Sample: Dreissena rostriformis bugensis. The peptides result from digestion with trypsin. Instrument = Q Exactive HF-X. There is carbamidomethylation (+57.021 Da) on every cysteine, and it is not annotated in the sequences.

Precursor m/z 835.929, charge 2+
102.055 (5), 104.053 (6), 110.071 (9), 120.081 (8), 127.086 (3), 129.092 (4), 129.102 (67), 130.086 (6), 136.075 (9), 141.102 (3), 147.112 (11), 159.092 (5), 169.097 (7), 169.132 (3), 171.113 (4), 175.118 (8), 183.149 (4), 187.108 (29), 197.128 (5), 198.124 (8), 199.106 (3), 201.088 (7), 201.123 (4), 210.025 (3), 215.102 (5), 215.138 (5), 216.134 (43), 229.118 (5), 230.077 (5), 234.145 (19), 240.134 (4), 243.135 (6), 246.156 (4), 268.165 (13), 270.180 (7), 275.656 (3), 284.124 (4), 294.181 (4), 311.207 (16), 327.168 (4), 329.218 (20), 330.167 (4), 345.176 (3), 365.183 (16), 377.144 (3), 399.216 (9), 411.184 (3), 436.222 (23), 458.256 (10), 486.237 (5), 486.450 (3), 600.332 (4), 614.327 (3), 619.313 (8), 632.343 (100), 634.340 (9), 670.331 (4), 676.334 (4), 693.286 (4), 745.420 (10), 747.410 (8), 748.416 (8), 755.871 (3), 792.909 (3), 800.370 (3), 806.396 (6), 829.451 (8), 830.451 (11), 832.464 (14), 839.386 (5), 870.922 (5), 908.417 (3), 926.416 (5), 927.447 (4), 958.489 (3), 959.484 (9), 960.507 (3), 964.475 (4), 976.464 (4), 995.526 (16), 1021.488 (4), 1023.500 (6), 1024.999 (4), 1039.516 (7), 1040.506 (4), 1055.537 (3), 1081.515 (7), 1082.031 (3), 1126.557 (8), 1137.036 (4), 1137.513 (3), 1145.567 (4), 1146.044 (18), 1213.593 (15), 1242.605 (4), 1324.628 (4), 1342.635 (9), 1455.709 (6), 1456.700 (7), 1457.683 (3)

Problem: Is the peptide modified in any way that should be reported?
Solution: Modifications to report: none.

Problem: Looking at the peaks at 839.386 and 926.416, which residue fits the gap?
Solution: The spacing of 87.030 matches serine (S), whose residue mass is 87.032.

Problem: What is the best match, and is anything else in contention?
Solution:
1) SKLESMYSIPVAMSK (99%)

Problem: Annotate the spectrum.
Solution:
147.11	y1
234.15	y2
365.18	y3
436.22	y4
632.34	y6
745.42	y7
832.46	y8
995.53	y9
1126.56	y10
1213.59	y11
1342.64	y12
1455.71	y13
216.13	b2
329.22	b3
458.26	b4
676.33	b6
839.39	b7
926.42	b8
1039.52	b9
129.10	y1-H2O
130.09	y1-NH3
614.33	y6-H2O
1324.63	y12-H2O
198.12	b2-H2O
199.11	b2-NH3
311.21	b3-H2O
908.42	b8-H2O
1021.49	b9-H2O
169.13	internal PV-CO
171.11	internal VA
197.13	internal PV
201.12	internal SI
215.14	internal LE-CO
243.14	internal LE
268.17	internal PVA
330.17	internal LES
486.24	internal PVAMS
102.06	imm. E
104.05	imm. M
136.08	imm. Y
1456.70	y13 isotope

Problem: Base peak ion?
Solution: Ion: y6. m/z: 632.343. Corresponds to the last 6 residues (PVAMSK), charge 1+.

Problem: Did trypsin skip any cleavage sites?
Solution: 1, on the C-terminal side of K2.

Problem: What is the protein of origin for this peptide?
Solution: Uncharacterized protein (DPMN_060103, A0A9D4HFJ8, Dreissena polymorpha), residues 12 to 26.

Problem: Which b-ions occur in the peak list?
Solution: b2, b3, b4, b6, b7, b8 and b9.